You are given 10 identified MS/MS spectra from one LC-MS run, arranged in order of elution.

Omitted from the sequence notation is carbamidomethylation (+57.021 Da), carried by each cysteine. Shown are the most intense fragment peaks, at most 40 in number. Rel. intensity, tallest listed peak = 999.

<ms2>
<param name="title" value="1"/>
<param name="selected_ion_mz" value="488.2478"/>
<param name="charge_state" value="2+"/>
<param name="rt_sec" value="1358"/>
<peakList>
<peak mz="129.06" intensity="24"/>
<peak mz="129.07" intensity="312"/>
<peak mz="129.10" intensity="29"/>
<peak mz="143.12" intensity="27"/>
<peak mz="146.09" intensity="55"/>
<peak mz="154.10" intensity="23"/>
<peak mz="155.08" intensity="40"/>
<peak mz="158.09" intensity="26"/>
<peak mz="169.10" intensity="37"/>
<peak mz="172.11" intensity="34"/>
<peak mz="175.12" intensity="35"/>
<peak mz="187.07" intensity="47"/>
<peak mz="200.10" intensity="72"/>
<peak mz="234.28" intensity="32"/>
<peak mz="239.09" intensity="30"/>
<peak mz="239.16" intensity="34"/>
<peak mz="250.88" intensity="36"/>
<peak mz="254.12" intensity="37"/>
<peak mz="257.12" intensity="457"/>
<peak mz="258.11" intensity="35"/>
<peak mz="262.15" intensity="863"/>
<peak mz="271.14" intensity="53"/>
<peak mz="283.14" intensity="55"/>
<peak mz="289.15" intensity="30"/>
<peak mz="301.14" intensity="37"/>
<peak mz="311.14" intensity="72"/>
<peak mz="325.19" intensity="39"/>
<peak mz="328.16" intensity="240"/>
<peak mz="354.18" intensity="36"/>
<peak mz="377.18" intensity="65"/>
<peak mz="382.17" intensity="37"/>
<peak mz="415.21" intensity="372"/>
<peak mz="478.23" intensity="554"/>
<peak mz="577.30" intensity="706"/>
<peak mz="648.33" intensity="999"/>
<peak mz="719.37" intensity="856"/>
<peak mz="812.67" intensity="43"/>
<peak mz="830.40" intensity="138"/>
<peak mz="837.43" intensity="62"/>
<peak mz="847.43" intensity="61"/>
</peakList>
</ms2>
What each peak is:
y(1): 175.12
y(2): 262.15
y(3): 377.18
y(4): 478.23
y(5): 577.30
y(5) 2+: 289.15
y(6): 648.33
y(7): 719.37
y(8): 847.43
b(2): 129.07
b(3): 257.12
b(4): 328.16
y(1)-NH3: 158.09
y(8)-NH3: 830.40
y(8)-H2O 2+: 415.21
b(4)-NH3: 311.14
b(5)-NH3: 382.17
internal AQ-CO: 172.11
internal AQ: 200.10
internal AQA: 271.14
Peptide call: GAQAAVTDSR, probability 99%
Modifications: none
Cleavages seen: 8 of 9
Neutral mass: 974.481 Da

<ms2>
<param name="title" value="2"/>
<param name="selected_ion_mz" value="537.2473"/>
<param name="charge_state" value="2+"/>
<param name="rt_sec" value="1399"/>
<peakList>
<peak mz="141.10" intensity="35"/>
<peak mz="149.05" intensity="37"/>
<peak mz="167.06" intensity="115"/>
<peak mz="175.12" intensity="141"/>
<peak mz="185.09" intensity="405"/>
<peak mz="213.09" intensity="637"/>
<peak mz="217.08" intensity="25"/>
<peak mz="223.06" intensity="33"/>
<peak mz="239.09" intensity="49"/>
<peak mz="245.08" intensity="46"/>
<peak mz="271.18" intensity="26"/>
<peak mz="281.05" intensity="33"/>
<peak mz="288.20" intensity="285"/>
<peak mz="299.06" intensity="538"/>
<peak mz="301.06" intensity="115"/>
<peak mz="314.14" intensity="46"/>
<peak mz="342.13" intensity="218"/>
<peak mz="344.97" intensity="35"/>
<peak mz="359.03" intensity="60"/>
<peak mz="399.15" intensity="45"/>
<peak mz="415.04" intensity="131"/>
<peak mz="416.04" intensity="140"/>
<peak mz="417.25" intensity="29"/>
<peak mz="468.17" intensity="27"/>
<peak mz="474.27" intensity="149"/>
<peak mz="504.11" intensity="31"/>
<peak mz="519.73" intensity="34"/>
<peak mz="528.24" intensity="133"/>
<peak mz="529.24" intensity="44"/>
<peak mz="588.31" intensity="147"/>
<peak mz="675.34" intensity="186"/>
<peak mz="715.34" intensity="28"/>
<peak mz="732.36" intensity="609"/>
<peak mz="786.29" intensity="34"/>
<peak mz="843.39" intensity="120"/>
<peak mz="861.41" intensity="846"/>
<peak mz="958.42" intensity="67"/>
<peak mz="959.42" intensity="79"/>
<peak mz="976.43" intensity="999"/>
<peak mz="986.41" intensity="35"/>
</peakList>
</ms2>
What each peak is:
y(1): 175.12
y(2): 288.20
y(3): 417.25
y(4): 474.27
y(5): 588.31
y(6): 675.34
y(7): 732.36
y(8): 861.41
y(9): 976.43
b(2): 213.09
b(3): 342.13
b(4): 399.15
b(8): 786.29
y(2)-NH3: 271.18
y(7)-NH3: 715.34
y(8)-H2O: 843.39
y(9)-H2O: 958.42
b(5)-H2O: 468.17
a(2): 185.09
a(3): 314.14
p-H2O 2+: 528.24
internal DE-CO: 217.08
internal DE: 245.08
y(9)-H2O M+1: 959.42
Peptide call: PDEGSNGELR, probability 99%
Modifications: none
Cleavages seen: 9 of 9
Neutral mass: 1072.480 Da

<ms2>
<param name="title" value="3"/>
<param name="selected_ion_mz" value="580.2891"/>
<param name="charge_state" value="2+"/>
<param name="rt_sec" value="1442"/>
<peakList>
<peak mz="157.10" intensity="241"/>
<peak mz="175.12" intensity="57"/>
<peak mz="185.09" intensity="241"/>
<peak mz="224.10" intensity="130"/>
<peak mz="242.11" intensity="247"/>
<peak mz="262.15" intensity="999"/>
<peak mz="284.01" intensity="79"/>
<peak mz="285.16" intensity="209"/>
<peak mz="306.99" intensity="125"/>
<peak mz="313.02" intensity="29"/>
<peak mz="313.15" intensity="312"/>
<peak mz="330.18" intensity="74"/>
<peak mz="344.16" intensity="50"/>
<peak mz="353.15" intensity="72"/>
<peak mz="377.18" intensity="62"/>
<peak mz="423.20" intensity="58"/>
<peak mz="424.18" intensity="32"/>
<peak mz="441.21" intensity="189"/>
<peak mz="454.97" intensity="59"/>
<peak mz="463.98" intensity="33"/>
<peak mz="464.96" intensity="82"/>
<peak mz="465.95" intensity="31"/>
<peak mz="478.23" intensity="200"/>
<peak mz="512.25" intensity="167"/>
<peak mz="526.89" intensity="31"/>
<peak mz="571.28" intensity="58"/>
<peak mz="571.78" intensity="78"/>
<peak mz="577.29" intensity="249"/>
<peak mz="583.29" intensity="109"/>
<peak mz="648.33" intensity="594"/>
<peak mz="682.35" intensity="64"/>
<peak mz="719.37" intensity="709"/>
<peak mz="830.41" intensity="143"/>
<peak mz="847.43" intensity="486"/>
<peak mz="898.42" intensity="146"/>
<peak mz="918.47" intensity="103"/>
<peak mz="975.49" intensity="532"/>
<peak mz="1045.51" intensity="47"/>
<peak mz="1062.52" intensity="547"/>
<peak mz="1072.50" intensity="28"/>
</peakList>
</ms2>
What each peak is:
y(1): 175.12
y(2): 262.15
y(3): 377.18
y(4): 478.23
y(5): 577.29
y(6): 648.33
y(7): 719.37
y(8): 847.43
y(9): 918.47
y(10): 975.49
y(11): 1062.52
b(2): 185.09
b(3): 242.11
b(4): 313.15
b(5): 441.21
b(6): 512.25
b(7): 583.29
b(8): 682.35
b(10): 898.42
y(8)-NH3: 830.41
b(3)-H2O: 224.10
b(5)-H2O: 423.20
b(5)-NH3: 424.18
a(2): 157.10
a(4): 285.16
p-H2O 2+: 571.28
p-NH3 2+: 571.78
internal SGAQ: 344.16
Peptide call: PSGAQAAVTDSR, probability 99%
Modifications: none
Cleavages seen: 11 of 11
Neutral mass: 1158.564 Da

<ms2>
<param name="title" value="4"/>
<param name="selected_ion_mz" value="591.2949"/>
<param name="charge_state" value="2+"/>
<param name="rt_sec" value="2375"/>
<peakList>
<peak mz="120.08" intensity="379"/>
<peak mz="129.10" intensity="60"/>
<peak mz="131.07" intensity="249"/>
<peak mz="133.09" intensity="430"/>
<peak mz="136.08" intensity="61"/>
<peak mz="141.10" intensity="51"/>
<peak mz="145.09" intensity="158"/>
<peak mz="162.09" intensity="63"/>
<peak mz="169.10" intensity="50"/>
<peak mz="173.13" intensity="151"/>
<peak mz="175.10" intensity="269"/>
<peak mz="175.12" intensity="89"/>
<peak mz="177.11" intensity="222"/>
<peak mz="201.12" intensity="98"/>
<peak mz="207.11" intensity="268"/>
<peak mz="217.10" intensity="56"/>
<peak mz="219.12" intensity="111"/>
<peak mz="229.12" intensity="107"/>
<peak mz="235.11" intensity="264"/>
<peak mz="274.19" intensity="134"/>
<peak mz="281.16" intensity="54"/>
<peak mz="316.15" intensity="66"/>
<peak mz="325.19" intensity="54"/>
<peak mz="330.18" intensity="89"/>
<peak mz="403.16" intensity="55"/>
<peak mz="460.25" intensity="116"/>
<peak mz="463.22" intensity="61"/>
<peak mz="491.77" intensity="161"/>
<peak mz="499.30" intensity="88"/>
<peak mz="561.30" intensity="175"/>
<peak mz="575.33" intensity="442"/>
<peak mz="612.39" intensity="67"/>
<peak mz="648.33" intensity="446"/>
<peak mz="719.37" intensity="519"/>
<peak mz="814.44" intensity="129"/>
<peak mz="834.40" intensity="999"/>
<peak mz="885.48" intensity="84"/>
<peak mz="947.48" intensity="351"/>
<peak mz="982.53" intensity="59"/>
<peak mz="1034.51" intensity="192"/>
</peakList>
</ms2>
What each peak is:
y(1): 175.12
y(2): 274.19
y(4): 460.25
y(5): 561.30
y(6): 648.33
y(7): 719.37
y(8): 834.40
y(9): 947.48
y(10): 1034.51
b(2): 235.11
b(4): 463.22
b(2)-H2O: 217.10
b(3)-H2O: 330.18
a(2): 207.11
internal SI-CO: 173.13
internal SI: 201.12
internal ID: 229.12
internal SID: 316.15
immonium F: 120.08
Peptide call: FSIDASTGEVR, probability 99%
Modifications: none
Cleavages seen: 9 of 10
Neutral mass: 1180.575 Da

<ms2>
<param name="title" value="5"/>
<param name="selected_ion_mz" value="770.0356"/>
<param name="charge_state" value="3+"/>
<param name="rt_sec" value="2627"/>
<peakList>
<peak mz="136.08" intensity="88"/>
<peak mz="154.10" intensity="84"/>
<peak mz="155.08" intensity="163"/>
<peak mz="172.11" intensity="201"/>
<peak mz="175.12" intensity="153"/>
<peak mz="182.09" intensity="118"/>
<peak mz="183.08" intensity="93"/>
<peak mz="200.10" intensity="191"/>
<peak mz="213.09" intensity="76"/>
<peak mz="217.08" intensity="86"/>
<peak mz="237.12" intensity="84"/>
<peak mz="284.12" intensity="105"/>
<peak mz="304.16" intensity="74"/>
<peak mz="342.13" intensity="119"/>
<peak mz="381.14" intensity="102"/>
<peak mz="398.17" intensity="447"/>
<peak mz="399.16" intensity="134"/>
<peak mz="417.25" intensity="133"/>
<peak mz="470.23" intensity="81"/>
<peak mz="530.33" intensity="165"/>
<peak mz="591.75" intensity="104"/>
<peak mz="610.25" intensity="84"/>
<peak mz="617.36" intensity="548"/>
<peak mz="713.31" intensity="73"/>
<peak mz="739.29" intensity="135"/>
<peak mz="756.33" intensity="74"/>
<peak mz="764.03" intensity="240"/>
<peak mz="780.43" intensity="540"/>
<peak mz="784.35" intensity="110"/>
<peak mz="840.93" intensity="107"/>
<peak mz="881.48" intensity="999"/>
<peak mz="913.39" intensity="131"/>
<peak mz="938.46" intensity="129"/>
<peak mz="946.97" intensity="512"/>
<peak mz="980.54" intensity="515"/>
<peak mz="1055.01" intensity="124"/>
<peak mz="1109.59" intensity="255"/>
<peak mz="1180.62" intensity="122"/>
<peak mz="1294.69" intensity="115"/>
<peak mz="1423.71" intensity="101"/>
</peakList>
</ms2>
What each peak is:
y(1): 175.12
y(2): 304.16
y(3): 417.25
y(4): 530.33
y(5): 617.36
y(6): 780.43
y(7): 881.48
y(8): 980.54
y(9): 1109.59
y(10): 1180.62
y(12): 1423.71
y(14) 2+: 840.93
y(16) 2+: 946.97
y(18) 2+: 1055.01
b(2): 200.10
y(16)-NH3 2+: 938.46
b(2)-H2O: 182.09
b(2)-NH3: 183.08
b(3)-NH3: 284.12
b(4)-H2O: 398.17
b(4)-NH3: 399.16
b(6)-H2O: 610.25
b(7)-H2O: 739.29
b(11)-NH3 2+: 591.75
b(14)-NH3 2+: 756.33
a(2): 172.11
p-H2O 3+: 764.03
internal DP: 213.09
internal TD: 217.08
internal PDE: 342.13
internal PDEK: 470.23
internal PDEKEN: 713.31
immonium Y: 136.08
Peptide call: QATDPDEKENAEVTYSLLER, probability 99%
Modifications: none
Cleavages seen: 14 of 19
Neutral mass: 2307.085 Da

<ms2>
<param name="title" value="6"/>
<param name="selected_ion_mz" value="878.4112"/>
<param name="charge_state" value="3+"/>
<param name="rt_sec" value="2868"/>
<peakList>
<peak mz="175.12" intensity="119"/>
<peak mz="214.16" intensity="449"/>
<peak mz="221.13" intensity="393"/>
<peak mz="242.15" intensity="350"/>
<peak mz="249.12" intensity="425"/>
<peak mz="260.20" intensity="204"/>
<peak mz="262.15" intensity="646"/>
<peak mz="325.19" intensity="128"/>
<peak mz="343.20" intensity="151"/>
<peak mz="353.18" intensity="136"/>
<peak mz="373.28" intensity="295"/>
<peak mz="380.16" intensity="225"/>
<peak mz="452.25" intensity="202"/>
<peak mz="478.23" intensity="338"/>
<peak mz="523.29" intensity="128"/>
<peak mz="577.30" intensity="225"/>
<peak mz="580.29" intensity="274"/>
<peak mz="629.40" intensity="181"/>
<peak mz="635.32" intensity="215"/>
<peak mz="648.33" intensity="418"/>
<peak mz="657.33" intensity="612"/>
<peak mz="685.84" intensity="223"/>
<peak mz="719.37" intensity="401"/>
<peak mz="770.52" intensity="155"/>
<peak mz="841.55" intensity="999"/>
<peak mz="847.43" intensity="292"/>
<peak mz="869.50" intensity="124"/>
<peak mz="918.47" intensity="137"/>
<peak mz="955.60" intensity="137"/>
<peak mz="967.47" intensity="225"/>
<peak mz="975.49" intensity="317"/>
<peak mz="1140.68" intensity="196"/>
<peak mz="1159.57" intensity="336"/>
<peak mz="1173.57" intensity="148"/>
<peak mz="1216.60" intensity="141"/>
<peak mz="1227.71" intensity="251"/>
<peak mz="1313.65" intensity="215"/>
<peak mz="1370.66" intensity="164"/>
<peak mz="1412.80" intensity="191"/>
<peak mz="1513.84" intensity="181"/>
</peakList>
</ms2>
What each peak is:
y(1): 175.12
y(2): 262.15
y(4): 478.23
y(5): 577.30
y(6): 648.33
y(7): 719.37
y(8): 847.43
y(9): 918.47
y(10): 975.49
y(12): 1159.57
y(12) 2+: 580.29
y(13): 1216.60
y(14): 1313.65
y(14) 2+: 657.33
y(15): 1370.66
y(15) 2+: 685.84
b(2): 249.12
b(3): 380.16
a(2): 221.13
internal AAV: 242.15
internal AAVT: 343.20
Peptide call: TFMFYNTGAQTGPGPSGAQAAVTDSR with an M+1 precursor, probability 90%
Modifications: none
Cleavages seen: 15 of 25
Neutral mass: 2632.212 Da (M+1 peak)

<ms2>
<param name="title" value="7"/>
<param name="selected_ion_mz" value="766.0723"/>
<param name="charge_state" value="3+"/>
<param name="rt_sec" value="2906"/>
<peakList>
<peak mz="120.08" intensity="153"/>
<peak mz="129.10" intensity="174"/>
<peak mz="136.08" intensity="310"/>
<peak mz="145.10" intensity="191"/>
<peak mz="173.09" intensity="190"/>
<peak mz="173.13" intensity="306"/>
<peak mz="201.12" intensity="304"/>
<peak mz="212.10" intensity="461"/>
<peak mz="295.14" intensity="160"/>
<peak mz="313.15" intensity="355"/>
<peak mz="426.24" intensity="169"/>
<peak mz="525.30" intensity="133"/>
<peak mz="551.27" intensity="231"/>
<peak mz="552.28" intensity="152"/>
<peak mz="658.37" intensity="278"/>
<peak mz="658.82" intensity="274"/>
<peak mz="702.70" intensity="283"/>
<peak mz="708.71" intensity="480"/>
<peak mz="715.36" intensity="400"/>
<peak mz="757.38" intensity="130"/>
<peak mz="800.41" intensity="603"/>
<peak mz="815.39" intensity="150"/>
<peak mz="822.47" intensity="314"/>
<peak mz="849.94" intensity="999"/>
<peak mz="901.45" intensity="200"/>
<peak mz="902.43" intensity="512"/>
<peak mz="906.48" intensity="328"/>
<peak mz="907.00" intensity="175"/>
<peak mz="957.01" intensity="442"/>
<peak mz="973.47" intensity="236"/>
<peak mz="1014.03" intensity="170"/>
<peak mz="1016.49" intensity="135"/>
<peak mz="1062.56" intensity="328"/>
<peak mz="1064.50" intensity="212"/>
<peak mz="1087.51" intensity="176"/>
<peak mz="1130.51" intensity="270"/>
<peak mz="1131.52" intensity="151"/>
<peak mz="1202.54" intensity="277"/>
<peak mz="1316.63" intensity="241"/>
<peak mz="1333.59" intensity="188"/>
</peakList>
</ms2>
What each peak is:
y(6): 658.37
y(8): 901.45
y(9): 1016.49
y(10): 1130.51
y(12): 1316.63
y(12) 2+: 658.82
y(13) 2+: 715.36
y(15) 2+: 800.41
y(16) 2+: 849.94
y(17) 2+: 906.48
y(18) 2+: 957.01
y(19) 2+: 1014.03
y(20) 2+: 1062.56
y(20) 3+: 708.71
b(2): 173.09
y(1)-H2O: 129.10
a(2): 145.10
internal LS-CO: 173.13
internal LS: 201.12
internal PN: 212.10
internal TPN-H2O: 295.14
internal TPN: 313.15
internal PNTI: 426.24
Peptide call: ATPNTIVAVLSVNDQDSGPNRK, probability 99%
Modifications: none
Cleavages seen: 12 of 21
Neutral mass: 2295.195 Da

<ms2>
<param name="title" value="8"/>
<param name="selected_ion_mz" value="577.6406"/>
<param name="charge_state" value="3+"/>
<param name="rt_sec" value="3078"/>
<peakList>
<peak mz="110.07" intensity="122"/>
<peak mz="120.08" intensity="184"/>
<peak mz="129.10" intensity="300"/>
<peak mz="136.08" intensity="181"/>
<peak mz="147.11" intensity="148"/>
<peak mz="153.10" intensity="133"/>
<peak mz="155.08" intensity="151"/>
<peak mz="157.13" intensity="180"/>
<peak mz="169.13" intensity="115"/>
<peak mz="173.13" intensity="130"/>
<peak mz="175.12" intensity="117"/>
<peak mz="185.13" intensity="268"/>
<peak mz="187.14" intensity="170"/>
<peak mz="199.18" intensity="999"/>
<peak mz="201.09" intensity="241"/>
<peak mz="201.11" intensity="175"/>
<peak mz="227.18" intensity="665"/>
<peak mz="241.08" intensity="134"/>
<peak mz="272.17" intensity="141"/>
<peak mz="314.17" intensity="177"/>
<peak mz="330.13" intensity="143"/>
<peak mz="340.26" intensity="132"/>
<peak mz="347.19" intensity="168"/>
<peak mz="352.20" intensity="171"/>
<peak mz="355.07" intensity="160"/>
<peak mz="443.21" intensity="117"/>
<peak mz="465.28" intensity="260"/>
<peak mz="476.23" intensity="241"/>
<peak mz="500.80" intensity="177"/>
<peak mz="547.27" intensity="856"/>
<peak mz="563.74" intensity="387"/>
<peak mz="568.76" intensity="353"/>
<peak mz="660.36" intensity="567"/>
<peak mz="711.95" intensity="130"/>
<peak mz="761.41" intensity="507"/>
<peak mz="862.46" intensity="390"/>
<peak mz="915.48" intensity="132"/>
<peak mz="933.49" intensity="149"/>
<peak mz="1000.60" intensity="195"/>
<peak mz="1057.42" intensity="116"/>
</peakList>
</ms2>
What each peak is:
y(1): 147.11
y(3): 347.19
y(4): 476.23
y(5): 547.27
y(6): 660.36
y(7): 761.41
y(8): 862.46
y(9): 933.49
b(2): 227.18
b(3): 340.26
y(1)-H2O: 129.10
y(9)-H2O: 915.48
a(2): 199.18
internal LA-CO: 157.13
internal LA: 185.13
internal AE: 201.09
internal LAE: 314.17
internal AEE: 330.13
internal LAEE: 443.21
Peptide call: ILLAEEEATTIAEAEK, probability 99%
Modifications: none
Cleavages seen: 10 of 15
Neutral mass: 1729.900 Da

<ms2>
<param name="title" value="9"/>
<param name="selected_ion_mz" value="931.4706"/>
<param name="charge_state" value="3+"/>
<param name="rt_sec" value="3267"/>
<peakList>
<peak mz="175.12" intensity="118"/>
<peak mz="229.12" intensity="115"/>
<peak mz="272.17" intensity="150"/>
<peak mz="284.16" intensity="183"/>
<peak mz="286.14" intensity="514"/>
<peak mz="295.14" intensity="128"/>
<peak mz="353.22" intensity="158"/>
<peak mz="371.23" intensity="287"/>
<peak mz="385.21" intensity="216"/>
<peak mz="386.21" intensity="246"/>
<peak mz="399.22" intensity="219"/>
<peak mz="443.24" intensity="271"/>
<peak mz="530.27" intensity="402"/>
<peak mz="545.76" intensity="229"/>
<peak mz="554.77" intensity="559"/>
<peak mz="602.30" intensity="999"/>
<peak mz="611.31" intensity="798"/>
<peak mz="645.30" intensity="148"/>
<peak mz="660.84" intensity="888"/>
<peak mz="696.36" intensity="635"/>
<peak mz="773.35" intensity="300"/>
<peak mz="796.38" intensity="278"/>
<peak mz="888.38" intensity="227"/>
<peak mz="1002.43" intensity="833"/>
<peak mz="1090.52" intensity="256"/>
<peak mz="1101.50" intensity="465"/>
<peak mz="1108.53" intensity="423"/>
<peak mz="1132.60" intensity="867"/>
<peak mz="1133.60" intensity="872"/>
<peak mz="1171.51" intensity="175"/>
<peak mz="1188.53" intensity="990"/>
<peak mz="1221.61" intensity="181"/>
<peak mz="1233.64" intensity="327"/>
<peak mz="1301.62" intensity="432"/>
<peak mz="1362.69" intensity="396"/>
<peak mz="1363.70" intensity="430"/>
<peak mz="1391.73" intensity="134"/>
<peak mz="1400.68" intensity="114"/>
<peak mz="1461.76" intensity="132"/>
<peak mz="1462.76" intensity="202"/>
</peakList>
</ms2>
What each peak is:
y(1): 175.12
y(3): 386.21
y(4): 443.24
y(5): 530.27
y(6): 645.30
y(7): 773.35
y(8): 888.38
y(9): 1002.43
y(10): 1101.50
y(11): 1188.53
y(12): 1301.62
y(13): 1400.68
b(3): 284.16
b(8): 796.38
b(11): 1108.53
b(12): 1221.61
b(14): 1391.73
y(11)-NH3: 1171.51
b(11)-H2O: 1090.52
internal AVLS: 371.23
Peptide call: SPVPENATPNTIVAVLSVNDQDSGPNR with an M+1 precursor, probability 90%
Modifications: none
Cleavages seen: 16 of 26
Neutral mass: 2791.390 Da (M+1 peak)

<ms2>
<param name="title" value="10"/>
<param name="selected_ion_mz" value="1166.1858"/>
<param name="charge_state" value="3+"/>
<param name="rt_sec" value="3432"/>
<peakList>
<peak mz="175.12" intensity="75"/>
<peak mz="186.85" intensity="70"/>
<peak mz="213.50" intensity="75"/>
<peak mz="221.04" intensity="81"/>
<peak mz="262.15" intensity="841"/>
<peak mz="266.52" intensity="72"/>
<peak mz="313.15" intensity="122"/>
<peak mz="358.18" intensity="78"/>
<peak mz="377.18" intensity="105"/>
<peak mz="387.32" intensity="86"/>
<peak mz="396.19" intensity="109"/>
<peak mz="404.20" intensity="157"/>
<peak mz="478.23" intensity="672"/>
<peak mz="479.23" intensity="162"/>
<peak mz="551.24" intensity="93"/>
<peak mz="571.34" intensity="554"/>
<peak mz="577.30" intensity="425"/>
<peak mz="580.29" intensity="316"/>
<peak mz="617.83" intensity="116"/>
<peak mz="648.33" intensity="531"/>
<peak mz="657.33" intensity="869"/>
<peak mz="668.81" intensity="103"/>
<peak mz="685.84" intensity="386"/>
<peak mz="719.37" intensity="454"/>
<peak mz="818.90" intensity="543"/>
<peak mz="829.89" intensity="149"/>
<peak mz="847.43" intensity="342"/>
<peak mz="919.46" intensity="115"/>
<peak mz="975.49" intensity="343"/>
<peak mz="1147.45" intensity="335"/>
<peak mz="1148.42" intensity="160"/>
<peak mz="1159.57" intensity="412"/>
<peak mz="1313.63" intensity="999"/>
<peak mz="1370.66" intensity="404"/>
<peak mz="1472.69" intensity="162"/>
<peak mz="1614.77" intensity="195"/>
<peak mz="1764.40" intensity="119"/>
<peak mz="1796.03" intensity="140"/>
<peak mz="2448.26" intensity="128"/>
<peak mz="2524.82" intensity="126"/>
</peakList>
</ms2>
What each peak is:
y(1): 175.12
y(2): 262.15
y(3): 377.18
y(4): 478.23
y(5): 577.30
y(6): 648.33
y(7): 719.37
y(8): 847.43
y(10): 975.49
y(12): 1159.57
y(12) 2+: 580.29
y(14): 1313.63
y(14) 2+: 657.33
y(15): 1370.66
y(15) 2+: 685.84
internal TGPG: 313.15
internal PGPSG: 396.19
Peptide call: CLTAGSGSDTFM[Oxidation]FYNTGAQTGPGPSGAQAAVTDSR, probability 90%
Modifications: oxidation on M12
Cleavages seen: 12 of 34
Neutral mass: 3495.536 Da

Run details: Species of origin: Homo sapiens. Spectra were acquired by HCD fragmentation.